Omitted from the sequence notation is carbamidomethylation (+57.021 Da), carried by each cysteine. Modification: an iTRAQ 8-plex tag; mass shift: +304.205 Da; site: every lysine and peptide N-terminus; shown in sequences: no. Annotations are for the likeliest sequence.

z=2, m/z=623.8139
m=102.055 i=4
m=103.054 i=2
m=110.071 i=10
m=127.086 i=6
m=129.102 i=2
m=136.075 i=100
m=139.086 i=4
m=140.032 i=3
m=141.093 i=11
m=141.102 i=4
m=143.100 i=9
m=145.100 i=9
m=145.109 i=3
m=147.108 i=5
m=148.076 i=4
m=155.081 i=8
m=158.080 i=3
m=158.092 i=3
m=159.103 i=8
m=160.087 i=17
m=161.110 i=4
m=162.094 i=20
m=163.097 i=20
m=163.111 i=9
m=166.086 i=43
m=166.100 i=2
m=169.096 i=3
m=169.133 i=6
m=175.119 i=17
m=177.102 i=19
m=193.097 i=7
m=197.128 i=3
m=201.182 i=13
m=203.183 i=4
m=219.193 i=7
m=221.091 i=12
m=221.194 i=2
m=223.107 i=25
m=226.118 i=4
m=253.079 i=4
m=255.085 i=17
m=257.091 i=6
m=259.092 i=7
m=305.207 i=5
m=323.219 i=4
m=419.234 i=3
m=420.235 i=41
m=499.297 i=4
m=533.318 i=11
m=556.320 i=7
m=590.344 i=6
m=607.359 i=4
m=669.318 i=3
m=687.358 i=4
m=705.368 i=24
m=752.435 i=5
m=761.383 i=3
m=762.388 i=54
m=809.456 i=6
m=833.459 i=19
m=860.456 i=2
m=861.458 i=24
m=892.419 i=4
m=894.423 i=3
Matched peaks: {"136.075": "immonium Y", "148.076": "y1-H2O", "166.086": "y1", "193.097": "int YG-CO", "221.091": "int YG", "223.107": "y2", "420.235": "b1", "533.318": "b2", "590.344": "b3", "687.358": "b4-H2O", "705.368": "b4", "762.388": "b5", "833.459": "a6", "861.458": "b6"}
Candidate: DLGDGVYGF (0.99)
Mods: only the fixed ones
Elemental formula: C50[13C]7H83N12[15N]O18
Explained intensity: 53%
Backbone bonds with an ion: 8 of 8
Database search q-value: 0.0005

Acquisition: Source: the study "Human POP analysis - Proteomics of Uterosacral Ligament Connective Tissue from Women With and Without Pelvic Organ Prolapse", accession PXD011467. The sample material stems from Homo sapiens. Sample details: material: uterosacral ligament connective tissue. The protease here was trypsin. Instrument used: Q Exactive.